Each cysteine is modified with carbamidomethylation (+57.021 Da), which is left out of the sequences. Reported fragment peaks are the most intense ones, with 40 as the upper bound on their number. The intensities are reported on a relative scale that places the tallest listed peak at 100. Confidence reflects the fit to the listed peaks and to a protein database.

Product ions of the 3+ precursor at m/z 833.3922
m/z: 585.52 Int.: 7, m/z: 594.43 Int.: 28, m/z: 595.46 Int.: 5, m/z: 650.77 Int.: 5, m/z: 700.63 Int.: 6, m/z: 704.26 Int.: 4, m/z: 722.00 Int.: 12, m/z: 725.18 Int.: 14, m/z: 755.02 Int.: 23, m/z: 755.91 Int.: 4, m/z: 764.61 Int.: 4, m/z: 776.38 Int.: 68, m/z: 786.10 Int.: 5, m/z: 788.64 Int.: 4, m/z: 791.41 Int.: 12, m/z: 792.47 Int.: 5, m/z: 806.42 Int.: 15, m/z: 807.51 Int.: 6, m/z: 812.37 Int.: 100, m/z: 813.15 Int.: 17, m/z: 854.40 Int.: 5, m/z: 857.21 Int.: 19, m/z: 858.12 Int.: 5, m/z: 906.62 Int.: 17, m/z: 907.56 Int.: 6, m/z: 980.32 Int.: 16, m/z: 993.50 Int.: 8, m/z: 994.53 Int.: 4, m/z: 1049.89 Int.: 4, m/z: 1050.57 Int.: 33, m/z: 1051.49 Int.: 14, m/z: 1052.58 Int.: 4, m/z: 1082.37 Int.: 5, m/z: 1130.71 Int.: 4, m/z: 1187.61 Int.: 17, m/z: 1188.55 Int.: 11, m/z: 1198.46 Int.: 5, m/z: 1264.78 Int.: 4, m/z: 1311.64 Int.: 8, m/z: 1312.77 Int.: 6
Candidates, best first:
1) GDYGM(+15.99)FVGKNIIHGSDSLESAER (0.99)
Intensity explained: 59%; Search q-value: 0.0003; Protein match: Nucleoside diphosphate kinase (ndk, P31103); Protein's organism: Bacillus subtilis; Precursor neutral mass: 2497.155 Da; Order not fixed by the main ion series: G1-D2, G4-M5, G8-K9, N10-I11, S15-D16, L18-R23
Assigned peaks:
m/z 776.38: y21(3+)
m/z 1050.57: y10
m/z 594.43: y11(2+)
m/z 857.21: y16(2+)
m/z 1187.61: y11
m/z 906.62: y17(2+)
m/z 980.32: y18(2+)
m/z 1051.49: y10 M+1
m/z 725.18: b13(2+)
m/z 722.00: y20(3+)
m/z 791.41: y7
m/z 1188.55: y11 M+1
m/z 1311.64: b12
m/z 993.50: y9
m/z 1312.77: b12 M+1
m/z 1198.46: b11
m/z 792.47: y7 M+1
m/z 650.77: y12(2+)
m/z 1082.37: y20(2+)
m/z 854.40: b16(2+)
m/z 764.61: y14(2+)
m/z 704.26: y6
m/z 994.53: y9 M+1

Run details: Taxon: Bacillus subtilis subsp. subtilis str. 168. The protein sample was treated with trypsin for digestion. Fragmentation: CID. MS2 resolution: low (0.5 m/z tolerance).